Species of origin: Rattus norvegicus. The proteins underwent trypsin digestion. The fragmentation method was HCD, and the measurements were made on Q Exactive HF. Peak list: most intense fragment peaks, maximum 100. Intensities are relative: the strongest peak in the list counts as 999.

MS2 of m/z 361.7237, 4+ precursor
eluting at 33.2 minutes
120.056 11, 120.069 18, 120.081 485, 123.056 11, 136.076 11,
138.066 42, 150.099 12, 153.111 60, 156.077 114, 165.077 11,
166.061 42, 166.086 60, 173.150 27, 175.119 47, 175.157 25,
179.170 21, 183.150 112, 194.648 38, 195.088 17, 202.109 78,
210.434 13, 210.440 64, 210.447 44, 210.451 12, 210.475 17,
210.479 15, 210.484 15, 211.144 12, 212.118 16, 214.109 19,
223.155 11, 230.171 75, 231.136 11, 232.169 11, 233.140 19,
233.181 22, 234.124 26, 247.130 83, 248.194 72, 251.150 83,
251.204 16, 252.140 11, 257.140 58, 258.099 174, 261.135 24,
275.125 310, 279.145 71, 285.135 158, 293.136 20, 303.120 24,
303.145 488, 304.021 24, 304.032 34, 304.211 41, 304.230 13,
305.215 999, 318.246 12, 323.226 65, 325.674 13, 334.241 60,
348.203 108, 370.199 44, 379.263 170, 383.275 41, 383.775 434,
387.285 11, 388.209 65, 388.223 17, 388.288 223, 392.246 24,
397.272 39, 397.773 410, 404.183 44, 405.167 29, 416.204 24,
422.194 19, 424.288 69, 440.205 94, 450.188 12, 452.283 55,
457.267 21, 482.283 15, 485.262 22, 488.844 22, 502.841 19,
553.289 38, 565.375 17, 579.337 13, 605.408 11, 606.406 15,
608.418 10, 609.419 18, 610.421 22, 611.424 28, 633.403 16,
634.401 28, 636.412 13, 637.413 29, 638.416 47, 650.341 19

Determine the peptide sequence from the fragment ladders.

Since the precursor at m/z 361.7237 has charge 4+, its neutral mass is 1442.866 Da.

y ladder (C-terminus first), start = water + proton (19.018):
y1 166.086: +147.068 = F
y2 303.145: +137.059 = H
y3 440.205: +137.060 = H
y4 553.289: +113.084 = L/I
y5 650.341: +97.052 = P
The whole peptide (MH+) lies 793.53 above the last y ion, matching a gap that may be G + K(+304.21), after taking off the terminal +304.21 (this step gives no order)

Sequence with mass gaps: <gap 793.53>PLHHF. L is written for L/I.

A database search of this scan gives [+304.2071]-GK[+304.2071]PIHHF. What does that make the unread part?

[+304.2071]-GK[+304.2071] accounts for the 793.53 gap (calc. 793.531).
The peptide's calculated mass is 1442.864 Da.

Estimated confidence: confident
Fragment matches: immonium F (120.081); y1 (166.086); y2-18 (285.135); y2 (303.145); intact tag (305.215); y5^2 (325.674); a1 (334.241); PIH internal (348.203); IHH internal (388.209); b2^2 (397.773); y3-18 (422.194); y3 (440.205); PIHH internal (485.262); b4^2 (502.841); y4 (553.289); y5 (650.341)